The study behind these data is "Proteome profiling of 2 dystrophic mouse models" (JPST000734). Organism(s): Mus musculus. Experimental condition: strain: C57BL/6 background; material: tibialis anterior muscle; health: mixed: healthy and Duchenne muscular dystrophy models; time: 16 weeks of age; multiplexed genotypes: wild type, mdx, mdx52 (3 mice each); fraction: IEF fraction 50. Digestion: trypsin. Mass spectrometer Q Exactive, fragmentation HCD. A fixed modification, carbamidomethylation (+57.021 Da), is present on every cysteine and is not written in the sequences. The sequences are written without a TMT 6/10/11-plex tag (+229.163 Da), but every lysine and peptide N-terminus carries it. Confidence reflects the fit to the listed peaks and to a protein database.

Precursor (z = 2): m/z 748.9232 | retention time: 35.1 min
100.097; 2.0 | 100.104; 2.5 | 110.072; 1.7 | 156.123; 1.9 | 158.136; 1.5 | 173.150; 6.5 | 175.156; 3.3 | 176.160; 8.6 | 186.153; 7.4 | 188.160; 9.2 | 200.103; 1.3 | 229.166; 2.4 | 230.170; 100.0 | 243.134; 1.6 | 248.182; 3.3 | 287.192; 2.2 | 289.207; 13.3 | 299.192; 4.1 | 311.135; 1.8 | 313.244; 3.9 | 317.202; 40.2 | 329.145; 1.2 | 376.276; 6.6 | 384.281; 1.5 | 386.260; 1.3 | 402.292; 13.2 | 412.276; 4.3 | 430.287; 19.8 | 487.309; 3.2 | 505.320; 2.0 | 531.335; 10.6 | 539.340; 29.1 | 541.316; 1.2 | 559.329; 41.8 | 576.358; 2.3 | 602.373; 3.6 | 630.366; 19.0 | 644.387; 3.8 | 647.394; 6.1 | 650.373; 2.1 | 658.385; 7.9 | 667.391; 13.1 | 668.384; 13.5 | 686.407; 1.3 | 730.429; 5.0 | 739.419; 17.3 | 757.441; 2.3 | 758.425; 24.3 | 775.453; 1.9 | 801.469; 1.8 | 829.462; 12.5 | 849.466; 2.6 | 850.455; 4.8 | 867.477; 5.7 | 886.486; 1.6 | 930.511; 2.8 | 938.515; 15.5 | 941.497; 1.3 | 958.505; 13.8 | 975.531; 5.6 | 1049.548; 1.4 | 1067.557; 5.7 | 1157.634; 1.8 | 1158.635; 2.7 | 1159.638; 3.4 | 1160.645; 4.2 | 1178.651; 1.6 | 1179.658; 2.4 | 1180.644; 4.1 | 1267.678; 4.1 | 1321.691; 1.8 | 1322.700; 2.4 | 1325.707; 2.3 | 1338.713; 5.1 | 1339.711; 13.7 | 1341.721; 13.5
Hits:
- SLEAQAEKY (confidence 99%)
Modifications: only the fixed ones
Formula: C61[13C]8H111N13[15N]2O21
Calculated mass: 1495.8288 Da
Matched intensity: 73%
Backbone bonds with an ion: 8 of 8
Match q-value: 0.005
Observed mass: 1495.832 Da
Peptide ends: one end was not made by the enzyme
Order not fixed by the main ion series: none
Assigned peaks:
* 200.10 = internal-AQ
* 230.17 = tag ion
* 243.13 = internal-LE
* 289.21 = a1
* 311.14 = internal-EAQ-H2O
* 317.20 = b1
* 329.15 = internal-EAQ
* 402.29 = a2
* 412.28 = b2-H2O
* 430.29 = b2
* 487.31 = internal-EK
* 531.34 = a3
* 539.34 = y2
* 541.32 = b3-H2O
* 559.33 = b3
* 602.37 = a4
* 630.37 = b4
* 650.37 = y3-H2O
* 658.39 = b8++
* 668.38 = y3
* 686.41 = internal-QAEK
* 730.43 = a5
* 739.42 = y4
* 758.43 = b5
* 801.47 = a6
* 829.46 = b6
* 849.47 = y5-H2O
* 850.46 = y5-NH3
* 867.48 = y5
* 930.51 = a7
* 938.52 = y6
* 958.51 = b7
* 1049.55 = y7-H2O
* 1067.56 = y7
* 1180.64 = y8